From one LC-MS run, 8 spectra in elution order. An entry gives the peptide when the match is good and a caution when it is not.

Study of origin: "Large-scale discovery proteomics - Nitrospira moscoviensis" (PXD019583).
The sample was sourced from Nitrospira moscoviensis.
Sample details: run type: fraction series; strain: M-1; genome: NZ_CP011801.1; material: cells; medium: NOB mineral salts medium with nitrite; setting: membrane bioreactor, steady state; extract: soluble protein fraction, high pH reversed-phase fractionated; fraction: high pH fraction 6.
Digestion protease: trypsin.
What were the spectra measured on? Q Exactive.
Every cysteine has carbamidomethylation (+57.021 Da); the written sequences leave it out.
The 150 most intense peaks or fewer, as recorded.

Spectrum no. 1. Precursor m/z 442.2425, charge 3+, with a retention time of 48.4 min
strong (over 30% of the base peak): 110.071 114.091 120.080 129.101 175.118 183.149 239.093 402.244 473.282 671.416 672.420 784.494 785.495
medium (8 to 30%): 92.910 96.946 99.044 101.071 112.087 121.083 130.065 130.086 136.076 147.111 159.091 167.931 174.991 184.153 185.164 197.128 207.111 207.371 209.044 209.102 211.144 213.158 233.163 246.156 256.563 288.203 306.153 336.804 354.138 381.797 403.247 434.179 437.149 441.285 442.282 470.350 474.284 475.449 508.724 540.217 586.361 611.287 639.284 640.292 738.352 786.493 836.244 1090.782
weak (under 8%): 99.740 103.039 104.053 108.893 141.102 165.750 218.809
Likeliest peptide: SEHWVVIAGVAR with an M+1 precursor (99%)
Formula: C60H94N18O16 | Share of listed intensity explained: 35% | Bonds covered: 8 of 11 | Neutral mass: 1323.706 Da (M+1 peak)
Identified fragments: 175.118 y1+, 246.156 y2+, 402.244 y4+, 473.282 y5+, 586.361 y6+, 784.494 y8+, 354.138 b3+, 540.217 b4+, 639.284 b5+, 738.352 b6+, 611.287 a5+, 110.071 immonium H, 112.087 immonium R-NH3, 159.091 immonium W, 403.247 y4+ iso1, 474.284 y5+ iso1, 640.292 b5+ iso1, 785.495 y8+ iso1, 786.493 y8+ iso2

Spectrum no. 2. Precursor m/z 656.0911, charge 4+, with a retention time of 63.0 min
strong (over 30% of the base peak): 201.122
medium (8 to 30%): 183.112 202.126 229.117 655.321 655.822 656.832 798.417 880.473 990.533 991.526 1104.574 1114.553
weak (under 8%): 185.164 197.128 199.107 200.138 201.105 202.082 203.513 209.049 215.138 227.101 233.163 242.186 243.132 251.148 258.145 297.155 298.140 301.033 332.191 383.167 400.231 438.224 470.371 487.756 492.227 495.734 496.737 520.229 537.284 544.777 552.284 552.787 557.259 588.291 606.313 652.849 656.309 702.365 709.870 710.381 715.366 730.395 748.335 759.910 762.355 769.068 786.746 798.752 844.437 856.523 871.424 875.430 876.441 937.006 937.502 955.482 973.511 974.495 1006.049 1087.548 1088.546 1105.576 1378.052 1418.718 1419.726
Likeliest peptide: DLSASHHIELVNSLNPYRIEGQK with an M+1 precursor (99%)
Formula: C114H182N34O37 | Share of listed intensity explained: 47% | Bonds covered: 10 of 22 | Neutral mass: 2620.335 Da (M+1 peak)
Identified fragments: 332.191 y3+, 990.533 y8+, 1104.574 y9+, 552.787 y9++, 652.849 y11++, 709.870 y12++, 880.473 y15++, 937.006 y16++, 769.068 y20+++, 229.117 b2+, 748.335 b7+, 495.734 b9++, 258.145 y2-NH3+, 973.511 y8-NH3+, 1087.548 y9-NH3+, 298.140 b3-H2O+, 201.122 a2+, 202.082 int(NS), 215.138 int(IE-CO), 243.132 int(IE), 251.148 int(HI), 383.167 int(SASH), 202.126 a2+ iso1, 937.502 y16++ iso1, 1088.546 y9-NH3+ iso1, 1105.576 y9+ iso1

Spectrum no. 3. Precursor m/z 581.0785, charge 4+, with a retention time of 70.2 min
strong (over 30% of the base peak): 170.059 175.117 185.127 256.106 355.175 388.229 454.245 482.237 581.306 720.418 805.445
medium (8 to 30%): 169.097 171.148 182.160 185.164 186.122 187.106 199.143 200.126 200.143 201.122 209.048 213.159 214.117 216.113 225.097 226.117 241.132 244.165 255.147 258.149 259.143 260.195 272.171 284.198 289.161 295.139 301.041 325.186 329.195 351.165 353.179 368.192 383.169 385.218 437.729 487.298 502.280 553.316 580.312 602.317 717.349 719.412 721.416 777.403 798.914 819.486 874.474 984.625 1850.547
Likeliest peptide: AIVVVNKIDRPDAVIDDVVNR with an M+1 precursor (90%)
Formula: C101H174N30O32 | Share of listed intensity explained: 16% | Bonds covered: 9 of 20 | Neutral mass: 2320.285 Da (M+1 peak)
Identified fragments: 175.117 y1+, 289.161 y2+, 388.229 y3+, 487.298 y4+, 602.317 y5+, 717.349 y6+, 798.914 y14++, 185.127 b2+, 284.198 b3+

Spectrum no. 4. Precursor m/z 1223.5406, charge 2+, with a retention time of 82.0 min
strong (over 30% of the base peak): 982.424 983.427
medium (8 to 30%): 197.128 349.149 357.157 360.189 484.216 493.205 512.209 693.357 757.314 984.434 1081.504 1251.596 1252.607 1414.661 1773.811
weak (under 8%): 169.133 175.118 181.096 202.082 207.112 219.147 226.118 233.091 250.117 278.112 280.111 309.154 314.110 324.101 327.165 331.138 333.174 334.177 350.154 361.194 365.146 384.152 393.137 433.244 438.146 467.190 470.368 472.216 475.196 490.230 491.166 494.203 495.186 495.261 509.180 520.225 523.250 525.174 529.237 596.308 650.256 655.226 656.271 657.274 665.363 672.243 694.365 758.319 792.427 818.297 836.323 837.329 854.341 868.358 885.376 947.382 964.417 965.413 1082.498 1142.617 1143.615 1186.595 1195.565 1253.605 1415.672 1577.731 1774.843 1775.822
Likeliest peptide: FSNYCPVYYGLVPQTYCGEK with an M+1 precursor (99%)
Formula: C112H157N25O33S2 | Share of listed intensity explained: 83% | Bonds covered: 13 of 19 | Neutral mass: 2445.067 Da (M+1 peak)
Identified fragments: 333.174 y3+, 493.205 y4+, 656.271 y5+, 757.314 y6+, 885.376 y7+, 982.424 y8+, 1081.504 y9+, 1251.596 y11+, 1414.661 y12+, 1577.731 y13+, 1773.811 y15+, 349.149 b3+, 512.209 b4+, 672.243 b5+, 868.358 b7+, 475.196 y4-H2O+, 964.417 y8-H2O+, 331.138 b3-H2O+, 495.186 b4-NH3+, 655.226 b5-NH3+, 207.112 a2+, 484.216 a4+, 169.133 int(PV-CO), 197.128 int(PV), 202.082 int(SN), 226.118 int(PQ), 250.117 int(NY-CO), 278.112 int(NY), 309.154 int(PQT-H2O), 324.101 int(YC), 327.165 int(PQT), 334.177 int(YGL), 357.157 int(CPV), 360.189 int(PVY), 365.146 int(SNY), 384.152 int(YYG), 433.244 int(YGLV), 438.146 int(NYC), 490.230 int(PQTY), 523.250 int(PVYY), 525.174 int(SNYC), 650.256 int(PQTYC), 693.357 int(PVYYGL), 350.154 b3+ iso1, 361.194 int(PVY) iso1, 657.274 y5+ iso1, 694.365 int(PVYYGL) iso1, 758.319 y6+ iso1, 965.413 y8-H2O+ iso1, 983.427 y8+ iso1, 984.434 y8+ iso2, 1082.498 y9+ iso1, 1252.607 y11+ iso1, 1253.605 y11+ iso2, 1415.672 y12+ iso1

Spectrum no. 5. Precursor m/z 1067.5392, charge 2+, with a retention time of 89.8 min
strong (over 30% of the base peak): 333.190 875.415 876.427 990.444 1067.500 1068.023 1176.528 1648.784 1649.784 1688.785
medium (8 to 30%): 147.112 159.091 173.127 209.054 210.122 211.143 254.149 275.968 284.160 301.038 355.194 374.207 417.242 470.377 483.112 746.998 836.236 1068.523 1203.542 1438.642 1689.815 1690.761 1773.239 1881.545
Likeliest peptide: LASLTPIYVWN[+0.9840]GANTDLER (90%)
Formula: C96H148N24O31 | Share of listed intensity explained: 45% | Bonds covered: 6 of 18 | Neutral mass: 2133.064 Da
Identified fragments: 417.242 y3+, 875.415 y8+, 990.444 y9+, 1176.528 y10+, 1438.642 y12+, 1648.784 y14+, 254.149 b3-H2O+, 211.143 int(PI), 374.207 int(PIY), 159.091 immonium W, 1649.784 y14+ iso1

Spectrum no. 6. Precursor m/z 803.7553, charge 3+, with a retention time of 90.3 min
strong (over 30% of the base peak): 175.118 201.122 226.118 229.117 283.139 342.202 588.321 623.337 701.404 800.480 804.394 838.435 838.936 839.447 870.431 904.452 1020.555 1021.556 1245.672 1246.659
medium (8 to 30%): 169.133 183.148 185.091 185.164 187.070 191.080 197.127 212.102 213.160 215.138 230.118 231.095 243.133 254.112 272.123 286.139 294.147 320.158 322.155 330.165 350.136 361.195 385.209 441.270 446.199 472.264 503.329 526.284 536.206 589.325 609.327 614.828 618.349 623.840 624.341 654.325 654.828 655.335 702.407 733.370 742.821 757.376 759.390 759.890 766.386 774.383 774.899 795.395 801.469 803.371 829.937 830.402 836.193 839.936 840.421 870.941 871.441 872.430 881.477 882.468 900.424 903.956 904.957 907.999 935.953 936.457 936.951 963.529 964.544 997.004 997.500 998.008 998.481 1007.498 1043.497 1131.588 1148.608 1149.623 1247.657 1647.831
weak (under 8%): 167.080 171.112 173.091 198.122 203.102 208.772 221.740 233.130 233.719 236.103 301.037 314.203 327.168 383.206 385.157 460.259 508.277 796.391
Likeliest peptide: VEIVTTTPSSM[+15.9949]PQGYVIQVWR with an M+2 precursor (90%)
Formula: C108H171N27O33S | Share of listed intensity explained: 37% | Bonds covered: 13 of 20 | Neutral mass: 2408.244 Da (M+2 peak)
Identified fragments: 175.118 y1+, 361.195 y2+, 460.259 y3+, 588.321 y4+, 701.404 y5+, 800.480 y6+, 963.529 y7+, 1020.555 y8+, 1148.608 y9+, 1245.672 y10+, 623.337 y10++, 229.117 b2+, 342.202 b3+, 441.270 b4+, 1131.588 y9-NH3+, 614.828 y10-NH3++, 997.500 b10-H2O+, 201.122 a2+, 314.203 a3+, 254.112 int(PSS-H2O), 272.123 int(PSS), 283.139 int(PQG), 286.139 int(TPS), 320.158 int(GYV), 446.199 int(PQGY), 230.118 b2+ iso1, 589.325 y4+ iso1, 623.840 y10++ iso1, 624.341 y10++ iso2, 702.407 y5+ iso1, 1021.556 y8+ iso1

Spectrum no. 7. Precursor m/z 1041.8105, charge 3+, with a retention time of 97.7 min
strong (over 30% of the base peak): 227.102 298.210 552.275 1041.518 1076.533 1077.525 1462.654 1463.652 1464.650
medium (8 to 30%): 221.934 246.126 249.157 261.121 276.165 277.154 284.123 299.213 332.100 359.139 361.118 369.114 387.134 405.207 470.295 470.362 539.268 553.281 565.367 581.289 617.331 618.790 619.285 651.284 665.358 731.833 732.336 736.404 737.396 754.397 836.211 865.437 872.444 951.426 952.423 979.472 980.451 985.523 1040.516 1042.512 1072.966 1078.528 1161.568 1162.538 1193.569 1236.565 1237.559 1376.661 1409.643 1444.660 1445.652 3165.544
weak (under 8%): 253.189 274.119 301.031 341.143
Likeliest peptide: ALLITAECIN[+0.9840]CGACLPECPNEAIFETR (50%) or ALLITAECINCGACLPECPNEAIFETR with an M+1 precursor (35%)
Neutral mass: 3122.410 Da
Identified fragments for the leading candidate: 276.165 y2+, 405.207 y3+, 552.275 y4+, 665.358 y5+, 736.404 y6+, 865.437 y7+, 979.472 y8+, 1076.533 y9+, 1236.565 y10+, 618.790 y10++, 1462.654 y12+, 731.833 y12++, 298.210 b3+, 872.444 b8+, 985.523 b9+, 1444.660 y12-H2O+, 565.367 b6-H2O+, 227.102 int(PE), 246.126 int(CI-CO), 274.119 int(CI), 341.143 int(PNE), 361.118 int(AEC), 387.134 int(PEC), 299.213 b3+ iso1, 553.281 y4+ iso1, 732.336 y12++ iso1, 1237.559 y10+ iso1, 1445.652 y12-H2O+ iso1, 1463.652 y12+ iso1, 1464.650 y12+ iso2

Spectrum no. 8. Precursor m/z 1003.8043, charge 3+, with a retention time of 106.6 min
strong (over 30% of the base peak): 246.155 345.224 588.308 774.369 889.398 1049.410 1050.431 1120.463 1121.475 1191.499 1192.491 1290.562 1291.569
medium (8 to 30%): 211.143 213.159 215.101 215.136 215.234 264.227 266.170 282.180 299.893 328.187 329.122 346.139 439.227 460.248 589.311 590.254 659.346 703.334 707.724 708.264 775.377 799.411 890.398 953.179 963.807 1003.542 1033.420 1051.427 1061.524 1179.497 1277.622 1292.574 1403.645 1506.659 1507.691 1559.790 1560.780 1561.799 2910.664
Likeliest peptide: VMDSSGMTLEQIVDVIVAACDADQDVAR with an M+1 precursor (98%)
Formula: C123H206N34O47S3 | Share of listed intensity explained: 67% | Bonds covered: 16 of 27 | Neutral mass: 3008.391 Da (M+1 peak)
Identified fragments: 246.155 y2+, 345.224 y3+, 460.248 y4+, 588.308 y5+, 703.334 y6+, 774.369 y7+, 889.398 y8+, 1049.410 y9+, 1120.463 y10+, 1191.499 y11+, 1290.562 y12+, 1403.645 y13+, 346.139 b3+, 708.264 b7+, 1179.497 b11+, 1506.659 b14+, 1033.420 b10-H2O+, 213.159 int(IV), 215.101 int(VD), 215.136 int(TL), 328.187 int(IVD), 589.311 y5+ iso1, 775.377 y7+ iso1, 890.398 y8+ iso1, 1121.475 y10+ iso1, 1291.569 y12+ iso1, 1292.574 y12+ iso2